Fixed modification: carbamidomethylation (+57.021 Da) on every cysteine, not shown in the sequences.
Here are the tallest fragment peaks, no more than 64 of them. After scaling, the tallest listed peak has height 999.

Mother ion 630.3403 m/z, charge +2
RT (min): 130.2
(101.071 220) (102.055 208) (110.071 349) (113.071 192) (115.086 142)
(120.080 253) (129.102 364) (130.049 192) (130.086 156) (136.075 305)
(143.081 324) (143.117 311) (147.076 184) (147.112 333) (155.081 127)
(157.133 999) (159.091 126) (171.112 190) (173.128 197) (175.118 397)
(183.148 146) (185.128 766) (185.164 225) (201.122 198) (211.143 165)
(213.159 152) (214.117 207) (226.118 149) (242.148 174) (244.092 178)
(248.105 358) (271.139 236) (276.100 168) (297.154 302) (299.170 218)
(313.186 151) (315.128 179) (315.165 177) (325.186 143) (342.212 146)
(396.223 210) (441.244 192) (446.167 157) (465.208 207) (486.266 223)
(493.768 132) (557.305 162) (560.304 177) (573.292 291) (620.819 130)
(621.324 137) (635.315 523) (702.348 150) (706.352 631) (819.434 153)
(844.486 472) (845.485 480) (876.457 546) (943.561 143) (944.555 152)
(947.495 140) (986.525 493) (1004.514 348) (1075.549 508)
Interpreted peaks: [(147.112, "y(1)"), (465.208, "y(4)"), (635.315, "y(6)"), (706.352, "y(7)"), (819.434, "y(8)"), (876.457, "y(9)"), (947.495, "y(10)"), (1004.514, "y(11)"), (1075.549, "y(12)"), (185.128, "b(2)"), (313.186, "b(4)"), (441.244, "b(6)"), (129.102, "y(1)-H2O"), (130.086, "y(1)-NH3"), (201.122, "y(2)-NH3"), (157.133, "a(2)"), (242.148, "IAG internal"), (299.170, "GAGL internal")]
Ranked matches:
#1 AIAGAGLAGLSCAK - almost certain, 99%
Modified residues: only the fixed ones
Chemical formula: C53H94N16O17S
Calculated monoisotopic mass: 1258.6704 Da
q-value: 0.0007

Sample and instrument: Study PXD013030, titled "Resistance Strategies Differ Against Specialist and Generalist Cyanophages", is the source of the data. Recorded for this sample: organism: Synechococcus; treatment: cyanophage infection. Proteolysis: trypsin. Fragmentation: HCD; instrument: Q Exactive.